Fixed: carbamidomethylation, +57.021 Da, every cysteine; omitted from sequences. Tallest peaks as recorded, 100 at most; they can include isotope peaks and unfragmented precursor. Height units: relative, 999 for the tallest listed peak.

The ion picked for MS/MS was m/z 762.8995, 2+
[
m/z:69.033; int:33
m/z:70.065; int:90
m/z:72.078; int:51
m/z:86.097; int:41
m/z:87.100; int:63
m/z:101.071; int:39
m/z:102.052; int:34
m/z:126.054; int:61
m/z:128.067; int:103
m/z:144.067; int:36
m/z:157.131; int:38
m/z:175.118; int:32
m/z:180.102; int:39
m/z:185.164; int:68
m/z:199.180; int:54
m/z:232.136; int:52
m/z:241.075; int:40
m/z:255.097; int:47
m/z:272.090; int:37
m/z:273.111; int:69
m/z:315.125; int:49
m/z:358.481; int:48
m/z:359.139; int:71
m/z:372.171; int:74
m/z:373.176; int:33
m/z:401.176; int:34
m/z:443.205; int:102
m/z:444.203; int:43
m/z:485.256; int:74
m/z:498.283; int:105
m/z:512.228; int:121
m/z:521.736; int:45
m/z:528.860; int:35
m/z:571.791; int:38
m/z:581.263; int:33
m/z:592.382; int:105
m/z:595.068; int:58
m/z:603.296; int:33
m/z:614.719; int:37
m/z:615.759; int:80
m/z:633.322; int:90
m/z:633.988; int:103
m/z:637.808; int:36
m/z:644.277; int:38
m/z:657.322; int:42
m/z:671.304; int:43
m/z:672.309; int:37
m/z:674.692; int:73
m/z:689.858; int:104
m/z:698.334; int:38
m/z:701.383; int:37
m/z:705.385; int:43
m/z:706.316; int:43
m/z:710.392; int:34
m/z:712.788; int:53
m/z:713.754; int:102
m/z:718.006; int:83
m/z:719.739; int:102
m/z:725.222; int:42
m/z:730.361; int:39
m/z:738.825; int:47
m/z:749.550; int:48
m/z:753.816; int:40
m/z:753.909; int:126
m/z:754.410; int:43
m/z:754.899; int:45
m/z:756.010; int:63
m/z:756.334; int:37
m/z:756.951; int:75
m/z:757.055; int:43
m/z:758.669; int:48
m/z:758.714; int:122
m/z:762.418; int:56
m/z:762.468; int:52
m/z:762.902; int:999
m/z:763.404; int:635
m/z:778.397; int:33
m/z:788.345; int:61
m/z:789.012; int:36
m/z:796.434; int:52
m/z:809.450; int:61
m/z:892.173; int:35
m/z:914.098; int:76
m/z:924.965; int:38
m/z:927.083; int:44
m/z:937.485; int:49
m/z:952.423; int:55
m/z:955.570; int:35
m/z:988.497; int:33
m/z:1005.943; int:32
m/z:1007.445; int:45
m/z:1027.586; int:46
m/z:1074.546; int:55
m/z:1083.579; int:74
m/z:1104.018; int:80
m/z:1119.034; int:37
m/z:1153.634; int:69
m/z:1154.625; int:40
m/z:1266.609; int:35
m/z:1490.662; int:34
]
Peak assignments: y1 +R (175.118) | y2 +G (232.136) | y6 (710.392) | y7 +V (809.450) | y9++ +SV (498.283) | y11 +AS (1153.634) | b1 +(ac)-T (144.067) | b2 +E (273.111) | b3 +V (372.171) | b4 +A (443.205) | b2-H2O (255.097) | b5-H2O (512.228) | b7-H2O (698.334) | parent-H2O++ (753.909) | parent++ (762.902) | immonium V (72.078) | immonium L/I (86.097) | b3 iso1 (373.176) | parent-H2O++ iso1 (754.410) | parent++ iso1 (763.404)
Suggested sequence: (ac)-TEVASSVVHEVLGR (confidence 90%)
Mods: acetylation on the N-terminus
Explained intensity: 39%
Bonds covered: 9 of 13
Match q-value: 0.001
Order not shown by the fragments: S6-V7, H9-L12

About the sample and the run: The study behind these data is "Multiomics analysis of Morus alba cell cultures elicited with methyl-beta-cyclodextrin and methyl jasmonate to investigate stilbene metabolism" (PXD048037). The sample is from Morus alba. Conditions of this sample: material: suspension culture cells; extract: total protein, phenol extraction, tryptic digest. Enzymatic digestion was performed using trypsin. The peptide ions were fragmented by CID; the mass spectrometer was 6550 iFunnel Q-TOF LC/MS.